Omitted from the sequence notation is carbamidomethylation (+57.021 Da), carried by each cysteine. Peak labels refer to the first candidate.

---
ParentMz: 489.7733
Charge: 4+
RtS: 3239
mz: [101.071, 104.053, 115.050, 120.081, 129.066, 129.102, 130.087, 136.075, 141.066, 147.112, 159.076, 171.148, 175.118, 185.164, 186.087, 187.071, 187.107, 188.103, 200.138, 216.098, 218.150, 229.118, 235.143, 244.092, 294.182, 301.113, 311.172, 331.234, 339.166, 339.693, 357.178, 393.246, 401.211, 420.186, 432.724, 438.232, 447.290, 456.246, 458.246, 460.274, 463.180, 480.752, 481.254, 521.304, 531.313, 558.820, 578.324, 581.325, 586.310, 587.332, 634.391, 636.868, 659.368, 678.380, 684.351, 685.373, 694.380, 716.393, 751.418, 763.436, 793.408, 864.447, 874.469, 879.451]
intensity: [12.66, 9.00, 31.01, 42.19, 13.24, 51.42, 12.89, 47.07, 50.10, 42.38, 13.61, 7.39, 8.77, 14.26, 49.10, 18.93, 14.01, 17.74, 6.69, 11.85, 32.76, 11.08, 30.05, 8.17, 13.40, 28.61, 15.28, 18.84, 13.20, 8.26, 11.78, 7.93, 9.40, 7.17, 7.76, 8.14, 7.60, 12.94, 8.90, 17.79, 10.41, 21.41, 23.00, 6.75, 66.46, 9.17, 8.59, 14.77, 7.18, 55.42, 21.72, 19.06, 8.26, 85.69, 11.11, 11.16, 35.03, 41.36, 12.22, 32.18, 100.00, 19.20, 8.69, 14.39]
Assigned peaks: 129.102 = y1-H2O, 130.087 = y1-NH3, 147.112 = y1, 159.076 = a2, 187.071 = b2, 339.166 = b4-H2O, 357.178 = b4, 438.232 = b5-H2O, 447.290 = y4, 456.246 = b5, 558.820 = y10++, 578.324 = y11-H2O++, 587.332 = y11++, 636.868 = y12++, 659.368 = y6, 684.351 = b7, 685.373 = y13-H2O++, 694.380 = y13++
Match: EGAVVIDVGTTRVPDATKK [99%]
Molecular formula: C84H146N24O29 | Theoretical neutral mass: 1955.0688 Da | Cleavages seen: 10 of 18 | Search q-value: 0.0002 | Precursor neutral mass: 1955.064 Da | Order not shown by the fragments: E1-G2, A3-V4, T10-V13, P14-D15, A16-K18
Likely also present: GGADFAEIAK [z=2] - 115.050 = b2, 186.087 = b3, 218.150 = y2, 301.113 = b4, 331.234 = y3, 460.274 = y4, 531.313 = y5, 678.380 = y6, 793.408 = y7, 864.447 = y8

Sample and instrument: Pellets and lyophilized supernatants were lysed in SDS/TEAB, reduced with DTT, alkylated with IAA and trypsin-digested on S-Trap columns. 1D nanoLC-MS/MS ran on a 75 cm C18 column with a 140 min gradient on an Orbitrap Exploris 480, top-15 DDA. The peptides result from digestion with trypsin. Recorded with HCD fragmentation (instrument: Orbitrap Exploris 480).